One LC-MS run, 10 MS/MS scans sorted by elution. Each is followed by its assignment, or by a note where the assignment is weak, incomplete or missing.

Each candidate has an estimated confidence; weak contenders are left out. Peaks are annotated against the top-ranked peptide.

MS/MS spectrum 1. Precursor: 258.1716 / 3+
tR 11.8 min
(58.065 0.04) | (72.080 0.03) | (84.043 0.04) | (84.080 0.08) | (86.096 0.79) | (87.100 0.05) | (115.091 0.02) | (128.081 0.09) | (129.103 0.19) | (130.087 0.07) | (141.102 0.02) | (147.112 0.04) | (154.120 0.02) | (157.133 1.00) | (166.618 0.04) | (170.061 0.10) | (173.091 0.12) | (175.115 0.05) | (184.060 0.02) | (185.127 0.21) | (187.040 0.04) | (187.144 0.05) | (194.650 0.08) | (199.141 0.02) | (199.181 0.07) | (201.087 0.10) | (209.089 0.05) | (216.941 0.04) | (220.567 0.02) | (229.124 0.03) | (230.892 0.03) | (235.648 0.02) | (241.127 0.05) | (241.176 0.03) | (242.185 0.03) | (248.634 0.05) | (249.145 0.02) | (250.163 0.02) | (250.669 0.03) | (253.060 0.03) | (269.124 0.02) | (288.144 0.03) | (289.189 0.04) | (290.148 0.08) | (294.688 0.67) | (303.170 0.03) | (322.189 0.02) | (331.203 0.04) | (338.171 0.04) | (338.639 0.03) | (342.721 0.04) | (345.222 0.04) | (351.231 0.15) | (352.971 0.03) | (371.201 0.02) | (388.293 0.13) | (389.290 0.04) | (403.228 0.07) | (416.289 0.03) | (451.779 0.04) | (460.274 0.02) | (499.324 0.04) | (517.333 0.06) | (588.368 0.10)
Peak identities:
147.112  y1 +K
388.293  y3 +IK
194.650  y3++
517.333  y4 +E
588.368  y5 +A
294.688  y5++
351.231  y6++ +I
185.127  b2 +AI
129.103  y1-H2O
130.087  y1-NH3
499.324  y4-H2O
250.163  y4-H2O++
342.721  y6-NH3++
157.133  a2
173.091  internal AE-CO
201.087  internal AE
242.185  internal IK
84.043  imm E-H2O
84.080  imm K-NH3
86.096  imm L/I
87.100  imm L/I isotope
Interpretation: AIAEIKK
Probability: 90%
Other candidates: none
Modified residues: none
Explained intensity: 71%

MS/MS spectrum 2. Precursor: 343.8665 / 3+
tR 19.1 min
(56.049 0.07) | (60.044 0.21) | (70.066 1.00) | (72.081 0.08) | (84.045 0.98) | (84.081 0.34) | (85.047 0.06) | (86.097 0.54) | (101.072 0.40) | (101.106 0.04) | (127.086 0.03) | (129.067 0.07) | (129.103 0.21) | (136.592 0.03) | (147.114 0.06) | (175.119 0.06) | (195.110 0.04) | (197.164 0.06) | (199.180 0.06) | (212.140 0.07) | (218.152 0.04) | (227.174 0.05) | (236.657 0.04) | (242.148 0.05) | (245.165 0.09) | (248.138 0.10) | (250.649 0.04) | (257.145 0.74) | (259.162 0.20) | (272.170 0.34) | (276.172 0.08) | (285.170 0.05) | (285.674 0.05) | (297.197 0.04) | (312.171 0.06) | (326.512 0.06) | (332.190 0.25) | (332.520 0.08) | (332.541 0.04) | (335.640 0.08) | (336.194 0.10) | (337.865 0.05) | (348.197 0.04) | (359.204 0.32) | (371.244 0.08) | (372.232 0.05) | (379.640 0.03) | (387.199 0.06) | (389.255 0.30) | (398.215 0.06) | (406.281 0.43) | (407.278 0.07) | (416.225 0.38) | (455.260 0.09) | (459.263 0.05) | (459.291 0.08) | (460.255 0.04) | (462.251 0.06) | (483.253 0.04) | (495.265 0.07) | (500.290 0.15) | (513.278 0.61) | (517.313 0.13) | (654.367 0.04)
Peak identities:
175.119  y1 +R
272.170  y2 +P
136.592  y2++
359.204  y3 +S
416.225  y4 +G
513.278  y5 +P
257.145  y5++
276.172  b2 +KF
389.255  b3 +L
517.313  b4 +Q
259.162  b4++
336.194  b6++ +PG
398.215  y4-H2O
495.265  y5-H2O
248.138  y5-H2O++
312.171  y6-H2O++
371.244  b3-H2O
372.232  b3-NH3
500.290  b4-NH3
250.649  b4-NH3++
654.367  b6-NH3
101.106  a1
337.865  p-H2O+++
60.044  imm S
70.066  imm P
84.045  imm Q-NH3
84.081  imm K-NH3
86.097  imm L/I
101.072  imm Q
85.047  imm Q-NH3 isotope
Interpretation: KFLQPGSPR
Probability: 99%
Other candidates: none
Modified residues: none
Explained intensity: 74%

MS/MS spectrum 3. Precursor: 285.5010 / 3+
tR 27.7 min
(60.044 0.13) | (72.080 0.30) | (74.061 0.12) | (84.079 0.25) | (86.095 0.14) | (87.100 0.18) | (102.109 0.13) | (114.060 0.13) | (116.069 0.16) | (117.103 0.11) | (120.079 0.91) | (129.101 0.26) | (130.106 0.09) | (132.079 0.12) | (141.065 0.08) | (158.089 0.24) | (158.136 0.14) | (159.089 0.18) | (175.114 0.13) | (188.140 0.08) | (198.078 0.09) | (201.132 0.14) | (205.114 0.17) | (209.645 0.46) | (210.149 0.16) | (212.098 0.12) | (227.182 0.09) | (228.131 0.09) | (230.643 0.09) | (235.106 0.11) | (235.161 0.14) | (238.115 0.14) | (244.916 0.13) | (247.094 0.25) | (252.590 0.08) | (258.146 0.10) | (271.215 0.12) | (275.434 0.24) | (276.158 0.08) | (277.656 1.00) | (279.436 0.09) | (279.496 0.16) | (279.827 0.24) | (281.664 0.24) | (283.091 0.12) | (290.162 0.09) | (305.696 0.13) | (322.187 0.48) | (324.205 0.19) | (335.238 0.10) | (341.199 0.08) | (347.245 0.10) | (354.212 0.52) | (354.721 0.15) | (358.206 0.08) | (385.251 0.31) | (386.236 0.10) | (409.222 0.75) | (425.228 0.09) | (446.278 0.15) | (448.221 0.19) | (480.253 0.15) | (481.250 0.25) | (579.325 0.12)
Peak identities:
322.187  y2 +FR
409.222  y3 +S
205.114  y3++
480.253  y4 +A
579.325  y5 +V
290.162  y5++
354.212  y6++ +K
446.278  b4
358.206  b3-NH3
347.245  a3
279.496  p-H2O+++
279.827  p-NH3+++
258.146  internal VAS
60.044  imm S
72.080  imm V
120.079  imm F
Interpretation: FKVASFR
Probability: 99%
Other candidates: none
Modified residues: none
Explained intensity: 35%

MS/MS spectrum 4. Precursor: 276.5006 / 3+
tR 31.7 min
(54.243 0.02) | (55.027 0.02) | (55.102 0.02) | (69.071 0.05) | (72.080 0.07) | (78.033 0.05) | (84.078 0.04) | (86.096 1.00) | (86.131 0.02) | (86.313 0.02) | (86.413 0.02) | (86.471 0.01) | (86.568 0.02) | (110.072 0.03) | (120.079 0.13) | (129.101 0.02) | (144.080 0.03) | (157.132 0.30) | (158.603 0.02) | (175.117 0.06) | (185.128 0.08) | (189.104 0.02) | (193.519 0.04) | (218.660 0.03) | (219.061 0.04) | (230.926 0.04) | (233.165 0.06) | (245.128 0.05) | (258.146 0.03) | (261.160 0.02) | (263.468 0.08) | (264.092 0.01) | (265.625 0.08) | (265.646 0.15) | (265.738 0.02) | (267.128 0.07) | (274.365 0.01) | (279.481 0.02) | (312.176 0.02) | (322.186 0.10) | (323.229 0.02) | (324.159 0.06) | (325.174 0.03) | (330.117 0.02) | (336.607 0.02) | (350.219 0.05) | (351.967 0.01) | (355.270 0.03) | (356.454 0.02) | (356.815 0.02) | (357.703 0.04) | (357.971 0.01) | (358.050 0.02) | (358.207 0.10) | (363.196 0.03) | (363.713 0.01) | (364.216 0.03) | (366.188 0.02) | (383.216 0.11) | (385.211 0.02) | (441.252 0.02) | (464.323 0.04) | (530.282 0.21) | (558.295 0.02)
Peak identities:
175.117  y1 +R
312.176  y2 +H
383.216  y3 +A
530.282  y4 +F
265.646  y4++
322.186  y5++ +L
357.703  y6++ +A
185.128  b2 +LA
366.188  y3-NH3
157.132  a2
233.165  internal LF-CO
261.160  internal LF
86.096  imm L/I
110.072  imm H
120.079  imm F
Interpretation: LALFAHR
Probability: 99%
Other candidates: none
Modified residues: none
Explained intensity: 60%

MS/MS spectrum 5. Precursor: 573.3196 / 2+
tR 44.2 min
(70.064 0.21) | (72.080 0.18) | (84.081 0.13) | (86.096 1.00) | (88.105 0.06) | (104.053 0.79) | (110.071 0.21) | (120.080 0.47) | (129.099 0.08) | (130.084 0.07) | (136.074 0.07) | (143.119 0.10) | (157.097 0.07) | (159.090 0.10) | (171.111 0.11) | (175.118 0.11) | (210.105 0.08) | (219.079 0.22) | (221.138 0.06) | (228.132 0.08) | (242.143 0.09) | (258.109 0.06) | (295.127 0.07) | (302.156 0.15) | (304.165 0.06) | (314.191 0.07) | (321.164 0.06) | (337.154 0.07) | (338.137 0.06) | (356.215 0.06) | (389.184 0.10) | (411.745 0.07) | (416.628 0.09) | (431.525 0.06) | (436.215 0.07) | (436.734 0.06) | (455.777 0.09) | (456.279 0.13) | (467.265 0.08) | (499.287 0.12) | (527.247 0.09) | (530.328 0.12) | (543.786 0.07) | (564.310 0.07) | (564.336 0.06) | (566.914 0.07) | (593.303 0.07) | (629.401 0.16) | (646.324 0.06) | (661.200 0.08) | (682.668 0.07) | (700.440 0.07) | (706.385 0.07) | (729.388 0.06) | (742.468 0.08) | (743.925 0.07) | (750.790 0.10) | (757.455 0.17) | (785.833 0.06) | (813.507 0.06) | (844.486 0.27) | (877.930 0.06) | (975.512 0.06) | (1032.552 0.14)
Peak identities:
175.118  y1 +R
304.165  y2 +E
530.328  y4 +LL
629.401  y5 +V
700.440  y6 +A
757.455  y7 +G
844.486  y8 +S
975.512  y9 +M
1032.552  y10 +G
171.111  b2 +LG
302.156  b3 +M
389.184  b4 +S
729.388  b8
143.119  a2
564.310  p-H2O++
219.079  internal MS
228.132  internal GAV
356.215  internal LLE
72.080  imm V
86.096  imm L/I
104.053  imm M
Interpretation: LGMSGAVLLER
Probability: 99%
Other candidates: none
Modified residues: none
Explained intensity: 51%

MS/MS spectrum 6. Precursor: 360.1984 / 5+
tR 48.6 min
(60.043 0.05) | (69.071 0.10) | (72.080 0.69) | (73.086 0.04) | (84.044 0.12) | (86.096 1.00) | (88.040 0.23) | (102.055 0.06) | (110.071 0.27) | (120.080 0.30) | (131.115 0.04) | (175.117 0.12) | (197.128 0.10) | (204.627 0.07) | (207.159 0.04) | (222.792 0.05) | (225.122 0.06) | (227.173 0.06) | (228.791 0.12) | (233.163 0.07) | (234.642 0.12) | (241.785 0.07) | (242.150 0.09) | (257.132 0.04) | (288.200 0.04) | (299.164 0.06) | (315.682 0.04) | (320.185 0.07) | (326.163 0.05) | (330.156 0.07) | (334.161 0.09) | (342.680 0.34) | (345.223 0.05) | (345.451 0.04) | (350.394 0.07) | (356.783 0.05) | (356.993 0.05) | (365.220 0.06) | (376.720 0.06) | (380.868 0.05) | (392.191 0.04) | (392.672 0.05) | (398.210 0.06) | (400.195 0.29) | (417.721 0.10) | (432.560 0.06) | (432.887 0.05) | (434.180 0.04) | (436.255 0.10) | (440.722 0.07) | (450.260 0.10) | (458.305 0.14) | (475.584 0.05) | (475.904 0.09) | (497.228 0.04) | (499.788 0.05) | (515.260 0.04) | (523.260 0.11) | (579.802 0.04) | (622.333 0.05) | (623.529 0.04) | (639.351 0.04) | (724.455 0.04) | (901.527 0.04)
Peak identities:
175.117  y1 +R
234.642  y3++ +HR
299.164  y4++ +E
342.680  y5++ +S
228.791  y5+++
400.195  y6++ +D
523.260  y8++ +FV
579.802  y9++ +L
432.560  y10+++ +H
242.150  b2 +LQ
639.351  b5 +LFH
320.185  b5++
376.720  b6++ +L
450.260  b7++ +F
499.788  b8++ +V
334.161  y5-NH3++
440.722  y7-H2O++
225.122  b2-NH3
622.333  b5-NH3
60.043  imm S
72.080  imm V
84.044  imm E-H2O
86.096  imm L/I
88.040  imm D
102.055  imm E
110.071  imm H
120.080  imm F
Interpretation: LQLFHLFVDSEHRR
Probability: 99%
Other candidates: none
Modified residues: none
Explained intensity: 68%

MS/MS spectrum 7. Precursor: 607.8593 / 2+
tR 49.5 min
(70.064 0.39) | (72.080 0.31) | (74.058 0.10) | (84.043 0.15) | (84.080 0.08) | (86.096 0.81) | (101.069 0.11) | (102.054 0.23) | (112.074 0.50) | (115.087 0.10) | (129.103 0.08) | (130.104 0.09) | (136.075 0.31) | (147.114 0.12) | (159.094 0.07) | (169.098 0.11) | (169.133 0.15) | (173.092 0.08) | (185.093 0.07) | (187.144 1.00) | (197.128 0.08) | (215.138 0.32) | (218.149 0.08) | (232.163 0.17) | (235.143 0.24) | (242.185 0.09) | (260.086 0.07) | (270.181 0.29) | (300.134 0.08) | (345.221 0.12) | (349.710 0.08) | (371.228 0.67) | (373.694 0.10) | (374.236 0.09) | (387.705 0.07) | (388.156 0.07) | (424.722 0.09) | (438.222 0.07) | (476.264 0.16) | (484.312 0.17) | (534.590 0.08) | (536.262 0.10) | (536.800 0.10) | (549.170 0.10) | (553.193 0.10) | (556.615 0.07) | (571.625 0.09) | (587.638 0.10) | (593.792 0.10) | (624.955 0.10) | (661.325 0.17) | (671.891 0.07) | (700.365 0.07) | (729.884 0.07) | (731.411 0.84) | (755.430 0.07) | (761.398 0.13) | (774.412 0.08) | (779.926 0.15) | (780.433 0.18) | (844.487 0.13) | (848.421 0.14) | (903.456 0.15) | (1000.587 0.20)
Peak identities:
147.114  y1 +K
731.411  y6
844.487  y7 +L
242.185  b2 +KI
371.228  b3 +E
484.312  b4 +L
129.103  y1-H2O
72.080  imm V
84.043  imm E-H2O
84.080  imm K-NH3
86.096  imm L/I
102.054  imm E
159.094  imm W
Interpretation: KIELGWEVIK
Probability: 90%
Other candidates: none
Modified residues: none
Explained intensity: 33%

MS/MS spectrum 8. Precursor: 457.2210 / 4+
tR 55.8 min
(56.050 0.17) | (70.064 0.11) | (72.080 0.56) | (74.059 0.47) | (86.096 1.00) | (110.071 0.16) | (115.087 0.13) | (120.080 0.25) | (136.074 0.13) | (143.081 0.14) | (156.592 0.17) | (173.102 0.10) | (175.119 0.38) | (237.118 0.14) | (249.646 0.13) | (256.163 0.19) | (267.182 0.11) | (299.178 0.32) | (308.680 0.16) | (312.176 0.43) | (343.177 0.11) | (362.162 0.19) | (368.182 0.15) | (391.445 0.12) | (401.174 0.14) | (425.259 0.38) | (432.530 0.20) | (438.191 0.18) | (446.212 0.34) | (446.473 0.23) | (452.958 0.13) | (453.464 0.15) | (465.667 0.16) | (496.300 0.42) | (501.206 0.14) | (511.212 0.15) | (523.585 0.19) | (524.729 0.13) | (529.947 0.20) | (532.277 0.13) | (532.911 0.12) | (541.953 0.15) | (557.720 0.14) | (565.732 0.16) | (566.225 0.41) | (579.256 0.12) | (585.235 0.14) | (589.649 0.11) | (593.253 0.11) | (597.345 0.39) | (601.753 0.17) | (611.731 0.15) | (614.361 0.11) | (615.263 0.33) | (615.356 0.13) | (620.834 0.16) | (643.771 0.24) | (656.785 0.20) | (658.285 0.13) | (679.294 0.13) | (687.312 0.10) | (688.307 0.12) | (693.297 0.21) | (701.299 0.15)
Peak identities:
175.119  y1 +R
312.176  y2 +H
156.592  y2++
425.259  y3 +L
496.300  y4 +A
597.345  y5 +T
299.178  y5++
452.958  p-NH3++++
511.212  internal PGPSGD
70.064  imm P
74.059  imm T
86.096  imm L/I
110.071  imm H
Interpretation: M(ox)GQPGPSGDSDLATALHR
Probability: 70%
Other candidates: MGQP(ox)GPSGDSDLATALHR (prob. 15%)

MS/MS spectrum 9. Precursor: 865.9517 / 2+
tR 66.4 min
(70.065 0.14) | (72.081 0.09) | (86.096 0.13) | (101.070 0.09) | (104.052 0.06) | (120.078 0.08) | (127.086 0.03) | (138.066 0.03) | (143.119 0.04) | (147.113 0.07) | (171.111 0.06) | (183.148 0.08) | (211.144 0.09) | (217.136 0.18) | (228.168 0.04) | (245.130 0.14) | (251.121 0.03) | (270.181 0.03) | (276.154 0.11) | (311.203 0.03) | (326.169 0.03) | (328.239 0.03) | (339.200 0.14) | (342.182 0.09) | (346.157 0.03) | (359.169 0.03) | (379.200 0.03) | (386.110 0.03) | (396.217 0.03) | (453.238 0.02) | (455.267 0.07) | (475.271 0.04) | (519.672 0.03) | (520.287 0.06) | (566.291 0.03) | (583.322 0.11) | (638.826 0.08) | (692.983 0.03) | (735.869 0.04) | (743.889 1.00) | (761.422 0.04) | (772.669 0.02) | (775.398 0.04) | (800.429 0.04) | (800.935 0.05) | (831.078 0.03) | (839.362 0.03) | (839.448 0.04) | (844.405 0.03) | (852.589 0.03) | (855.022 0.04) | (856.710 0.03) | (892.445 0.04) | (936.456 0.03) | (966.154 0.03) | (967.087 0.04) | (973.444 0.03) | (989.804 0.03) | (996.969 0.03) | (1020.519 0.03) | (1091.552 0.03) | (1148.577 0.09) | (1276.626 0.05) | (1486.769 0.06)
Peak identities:
147.113  y1 +K
276.154  y2 +E
520.287  y4 +ML
761.422  y6 +LQ
892.445  y7 +M
1020.519  y8 +Q
1091.552  y9 +A
1148.577  y10 +G
1276.626  y11 +Q
638.826  y11++
1486.769  y13 +PL
743.889  y13++
800.429  y14++ +L
245.130  b2 +ML
342.182  b3 +P
455.267  b4 +L
583.322  b5 +Q
839.448  b8 +GAQ
566.291  b5-NH3
217.136  a2
183.148  internal LP-CO
211.144  internal LP
339.200  internal PLQ
70.065  imm P
86.096  imm L/I
101.070  imm Q
104.052  imm M
800.935  y14++ isotope
Interpretation: MLPLQGAQMLQMLEK
Probability: 99%
Other candidates: none
Modified residues: none
Explained intensity: 72%

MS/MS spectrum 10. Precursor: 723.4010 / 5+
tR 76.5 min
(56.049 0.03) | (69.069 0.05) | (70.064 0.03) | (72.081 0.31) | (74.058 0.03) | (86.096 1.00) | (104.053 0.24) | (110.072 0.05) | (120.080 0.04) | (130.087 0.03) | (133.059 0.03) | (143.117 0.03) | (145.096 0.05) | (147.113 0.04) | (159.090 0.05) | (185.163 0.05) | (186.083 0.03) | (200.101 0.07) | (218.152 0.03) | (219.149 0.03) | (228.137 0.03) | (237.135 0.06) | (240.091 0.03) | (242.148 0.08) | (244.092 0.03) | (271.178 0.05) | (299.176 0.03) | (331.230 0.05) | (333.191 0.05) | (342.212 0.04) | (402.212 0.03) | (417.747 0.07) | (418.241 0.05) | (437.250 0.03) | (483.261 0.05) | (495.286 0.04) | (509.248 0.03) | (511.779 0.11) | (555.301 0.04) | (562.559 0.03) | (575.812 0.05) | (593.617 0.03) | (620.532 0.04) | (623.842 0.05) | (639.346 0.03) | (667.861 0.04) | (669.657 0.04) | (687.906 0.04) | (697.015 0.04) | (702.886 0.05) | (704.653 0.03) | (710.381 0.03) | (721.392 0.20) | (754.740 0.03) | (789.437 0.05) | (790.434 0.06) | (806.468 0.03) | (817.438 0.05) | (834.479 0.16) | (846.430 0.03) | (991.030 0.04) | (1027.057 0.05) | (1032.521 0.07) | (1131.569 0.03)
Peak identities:
147.113  y1 +K
218.152  y2 +A
331.230  y3 +L
789.437  y7
1032.521  y9 +DQ
1131.569  y10 +V
991.030  y19++
237.135  b2 +HV
437.250  b4 +TV
721.392  b8
834.479  b9 +L
417.747  b9++
483.261  b10++ +M
511.779  b11++ +G
575.812  b13++ +AG
667.861  b15++ +IA
790.434  b26+++
130.087  y1-NH3
1027.057  b23-NH3++
200.101  internal AQ
228.137  internal QV
242.148  internal AGI
244.092  internal DQ
72.081  imm V
86.096  imm L/I
104.053  imm M
110.072  imm H
Interpretation: HVTVIGGGLMGAGIAQVAAATGHTVVLVDQTEDILAK
Probability: 90%
Other candidates: none
Modified residues: none
Explained intensity: 68%

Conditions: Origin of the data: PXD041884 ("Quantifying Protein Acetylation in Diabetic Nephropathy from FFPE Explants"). Material from Homo sapiens was analysed. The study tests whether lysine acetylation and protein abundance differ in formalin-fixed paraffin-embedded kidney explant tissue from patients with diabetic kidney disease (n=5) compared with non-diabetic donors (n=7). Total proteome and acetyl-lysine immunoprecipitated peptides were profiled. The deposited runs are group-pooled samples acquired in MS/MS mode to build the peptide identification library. Digest: trypsin. Run on 6550 iFunnel Q-TOF LC/MS, fragmented with CID.